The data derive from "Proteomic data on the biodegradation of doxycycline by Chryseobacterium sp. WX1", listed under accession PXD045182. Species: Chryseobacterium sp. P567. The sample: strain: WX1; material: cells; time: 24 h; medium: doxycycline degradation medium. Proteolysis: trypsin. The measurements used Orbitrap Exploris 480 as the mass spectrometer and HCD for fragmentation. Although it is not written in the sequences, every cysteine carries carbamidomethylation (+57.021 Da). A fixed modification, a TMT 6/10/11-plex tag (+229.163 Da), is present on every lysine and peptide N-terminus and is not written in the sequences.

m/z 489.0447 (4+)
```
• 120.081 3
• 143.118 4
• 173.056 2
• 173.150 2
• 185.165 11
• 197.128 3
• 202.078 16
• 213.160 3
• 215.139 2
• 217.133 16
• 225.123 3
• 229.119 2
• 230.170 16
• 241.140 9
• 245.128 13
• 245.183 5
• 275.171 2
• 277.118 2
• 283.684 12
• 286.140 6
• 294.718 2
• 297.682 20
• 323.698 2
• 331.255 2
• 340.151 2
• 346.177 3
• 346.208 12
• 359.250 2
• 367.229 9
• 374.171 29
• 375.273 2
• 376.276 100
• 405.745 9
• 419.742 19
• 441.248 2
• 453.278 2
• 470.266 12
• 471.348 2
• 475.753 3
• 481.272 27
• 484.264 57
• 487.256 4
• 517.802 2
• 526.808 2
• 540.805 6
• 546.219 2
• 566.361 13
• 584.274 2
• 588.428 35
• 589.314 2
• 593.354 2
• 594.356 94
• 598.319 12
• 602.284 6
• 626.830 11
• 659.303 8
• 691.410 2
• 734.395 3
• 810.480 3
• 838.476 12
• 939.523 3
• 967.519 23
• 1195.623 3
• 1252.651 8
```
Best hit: HNLPFEIDGIVLK
Probability correct: 99%
Next best: none in contention
Formula: C86[13C]8H151N19[15N]2O23
Calculated mass: 1952.1501 Da
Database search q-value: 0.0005
Residues whose order the peaks leave open: none
Peak assignments:
```
• 120.081 3 <immonium F>
• 143.118 4 <?>
• 173.056 2 <internal DG>
• 173.150 2 <?>
• 185.165 11 <internal IV-CO>
• 197.128 3 <?>
• 202.078 16 <?>
• 213.160 3 <internal IV>
• 215.139 2 <?>
• 217.133 16 <internal PF-CO>
• 225.123 3 <?>
• 229.119 2 <internal ID>
• 230.170 16 <intact tag>
• 241.140 9 <b_2 2+>
• 245.128 13 <internal PF>
• 245.183 5 <y_2 2+>
• 275.171 2 <?>
• 277.118 2 <internal FE>
• 283.684 12 <?>
• 286.140 6 <internal IDG>
• 294.718 2 <y_3 2+>
• 297.682 20 <b_3 2+>
• 323.698 2 <?>
• 331.255 2 <?>
• 340.151 2 <?>
• 346.177 3 <?>
• 346.208 12 <b_4 2+>
• 359.250 2 <y_1-NH3>
• 367.229 9 <b_1>
• 374.171 29 <internal PFE>
• 375.273 2 <?>
• 376.276 100 <y_1>
• 405.745 9 <?>
• 419.742 19 <b_5 2+>
• 441.248 2 <?>
• 453.278 2 <a_2>
• 470.266 12 <?>
• 471.348 2 <y_2-H2O>
• 475.753 3 <b_6-NH3 2+>
• 481.272 27 <b_2>
• 484.264 57 <b_6 2+>
• 487.256 4 <internal LPFE>
• 517.802 2 <?>
• 526.808 2 <?>
• 540.805 6 <b_7 2+>
• 546.219 2 <?>
• 566.361 13 <a_3>
• 584.274 2 <?>
• 588.428 35 <y_3>
• 589.314 2 <b_8-H2O 2+>
• 593.354 2 <?>
• 594.356 94 <b_3>
• 598.319 12 <b_8 2+>
• 602.284 6 <internal PFEID>
• 626.830 11 <b_9 2+>
• 659.303 8 <internal PFEIDG>
• 691.410 2 <b_4>
• 734.395 3 <?>
• 810.480 3 <a_5>
• 838.476 12 <b_5>
• 939.523 3 <a_6>
• 967.519 23 <b_6>
• 1195.623 3 <b_8>
• 1252.651 8 <b_9>
```